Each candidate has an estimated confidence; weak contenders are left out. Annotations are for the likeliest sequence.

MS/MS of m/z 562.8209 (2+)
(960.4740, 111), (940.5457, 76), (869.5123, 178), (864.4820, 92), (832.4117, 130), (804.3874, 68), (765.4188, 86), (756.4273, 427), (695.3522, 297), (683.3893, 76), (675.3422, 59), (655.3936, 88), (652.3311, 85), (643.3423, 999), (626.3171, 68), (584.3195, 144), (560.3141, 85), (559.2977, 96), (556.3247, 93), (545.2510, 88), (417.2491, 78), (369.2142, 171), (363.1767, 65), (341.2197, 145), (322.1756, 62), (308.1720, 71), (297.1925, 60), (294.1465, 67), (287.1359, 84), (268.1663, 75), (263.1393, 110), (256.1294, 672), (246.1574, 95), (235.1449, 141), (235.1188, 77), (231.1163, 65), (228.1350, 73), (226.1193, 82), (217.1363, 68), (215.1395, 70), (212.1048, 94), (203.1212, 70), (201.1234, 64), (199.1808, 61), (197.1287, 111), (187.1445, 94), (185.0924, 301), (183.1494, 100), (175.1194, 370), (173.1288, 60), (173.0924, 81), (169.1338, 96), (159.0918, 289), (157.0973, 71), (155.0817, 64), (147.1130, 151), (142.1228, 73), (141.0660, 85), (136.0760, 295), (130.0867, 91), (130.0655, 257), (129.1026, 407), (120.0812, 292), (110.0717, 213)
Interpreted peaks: y1 +R at 175.1194, y3 +LE at 417.2491, y5 +PE at 643.3423, y5^2 at 322.1756, y6 +I at 756.4273, y7 +I at 869.5123, y8 +A at 940.5457, b2 +(+26)-TG at 185.0924, b3 +A at 256.1294, b4 +I at 369.2142, y2-NH3 at 287.1359, y5-NH3 at 626.3171, a2 at 157.0973, a3 at 228.1350, a4 at 341.2197
Hits:
  (+26)-TGAIIPELER: very likely
Modified residues: an acetaldehyde adduct on the N-terminus
Explained intensity: 40%
Bonds covered: 6 of 9
From protein: 5'-nucleotidase domain-containing protein 2 (NT5DC2, Q9H857)
Position in protein: 375-384
Protein's organism: Homo sapiens
Precursor neutral mass: 1123.627 Da
Residues whose order the peaks leave open: T1-G2, P6-E7, L8-E9

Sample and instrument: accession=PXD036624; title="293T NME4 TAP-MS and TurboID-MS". The sample was taken from Homo sapiens. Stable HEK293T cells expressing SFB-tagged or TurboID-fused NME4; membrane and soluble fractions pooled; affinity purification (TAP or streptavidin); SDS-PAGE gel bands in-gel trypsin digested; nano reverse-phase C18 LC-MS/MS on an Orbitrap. Conditions of this sample: strain: HEK293T; material: cells; treatment: bait: NME4. The proteins underwent trypsin digestion. Instrument: Q Exactive HF, HCD.